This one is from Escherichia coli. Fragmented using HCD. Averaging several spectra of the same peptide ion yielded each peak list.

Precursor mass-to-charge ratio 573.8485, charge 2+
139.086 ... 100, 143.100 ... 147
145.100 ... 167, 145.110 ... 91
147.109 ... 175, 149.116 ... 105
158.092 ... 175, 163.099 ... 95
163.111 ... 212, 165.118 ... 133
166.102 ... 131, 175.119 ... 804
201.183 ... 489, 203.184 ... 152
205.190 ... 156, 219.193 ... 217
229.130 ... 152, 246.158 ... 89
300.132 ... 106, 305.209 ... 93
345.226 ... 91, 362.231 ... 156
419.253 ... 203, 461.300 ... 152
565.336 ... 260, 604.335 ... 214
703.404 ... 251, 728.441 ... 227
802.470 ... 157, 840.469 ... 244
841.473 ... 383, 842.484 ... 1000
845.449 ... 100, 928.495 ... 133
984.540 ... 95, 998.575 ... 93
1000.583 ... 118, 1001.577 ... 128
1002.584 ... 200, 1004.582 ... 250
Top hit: [iTRAQ8plex]-NGQVVVAR
Assignment confidence: firm
Alternatives: none
Modifications: an iTRAQ 8-plex tag on the N-terminus
Theoretical neutral mass: 1145.6824 Da
Explained intensity: 33%
Cleavages seen: 6 of 7
From protein: LexA repressor (lexA, P0A7C2)
Species: Escherichia coli
Peaks accounted for: 158.092 -> y1-NH3, 175.119 -> y1, 229.130 -> y2-NH3, 246.158 -> y2, 305.209 -> whole tag, 345.226 -> y3, 419.253 -> b1, 565.336 -> parent-NH3(2+), 604.335 -> b3, 703.404 -> b4, 728.441 -> y7, 802.470 -> b5